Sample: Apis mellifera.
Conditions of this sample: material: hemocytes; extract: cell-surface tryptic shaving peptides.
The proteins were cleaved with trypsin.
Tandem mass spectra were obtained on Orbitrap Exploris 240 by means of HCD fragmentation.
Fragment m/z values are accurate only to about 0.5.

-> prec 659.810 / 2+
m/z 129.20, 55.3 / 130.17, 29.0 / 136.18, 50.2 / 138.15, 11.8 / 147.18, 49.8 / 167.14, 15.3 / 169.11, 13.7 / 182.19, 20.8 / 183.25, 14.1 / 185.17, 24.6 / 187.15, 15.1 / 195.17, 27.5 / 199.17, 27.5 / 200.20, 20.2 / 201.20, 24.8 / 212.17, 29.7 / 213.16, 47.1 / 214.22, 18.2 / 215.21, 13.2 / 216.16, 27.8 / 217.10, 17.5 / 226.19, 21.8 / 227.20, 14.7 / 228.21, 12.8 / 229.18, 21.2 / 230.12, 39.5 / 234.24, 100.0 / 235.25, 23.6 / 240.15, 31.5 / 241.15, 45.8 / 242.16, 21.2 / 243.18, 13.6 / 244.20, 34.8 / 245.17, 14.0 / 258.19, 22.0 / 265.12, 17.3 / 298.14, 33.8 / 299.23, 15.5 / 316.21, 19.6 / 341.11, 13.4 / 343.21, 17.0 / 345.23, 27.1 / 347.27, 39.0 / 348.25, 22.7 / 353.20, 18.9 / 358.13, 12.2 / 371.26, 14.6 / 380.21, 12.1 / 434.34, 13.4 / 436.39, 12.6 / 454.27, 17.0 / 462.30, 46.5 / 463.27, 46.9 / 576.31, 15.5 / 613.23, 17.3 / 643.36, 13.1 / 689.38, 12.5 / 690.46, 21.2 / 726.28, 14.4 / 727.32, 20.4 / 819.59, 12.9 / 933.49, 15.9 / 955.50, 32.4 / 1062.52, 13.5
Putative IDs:
  QEENENIDLSK | 99%
PTMs: none; Matched intensity: 35%; Cleavages seen: 6 of 10; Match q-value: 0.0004; Neutral mass: 1317.605 Da; Specificity: one end was not made by the enzyme; Order not fixed by the main ion series: Q1-E2, E3-E5, N6-I7
Labelled peaks:
- 129.20: y1-H2O
- 147.18: y1
- 216.16: y2-H2O
- 230.12: a2
- 234.24: y2
- 240.15: b2-H2O
- 241.15: b2-NH3
- 258.19: b2
- 345.23: y6++
- 347.27: y3
- 462.30: y4
- 613.23: b5-NH3
- 689.38: y6
- 726.28: b6-H2O
- 727.32: b6-NH3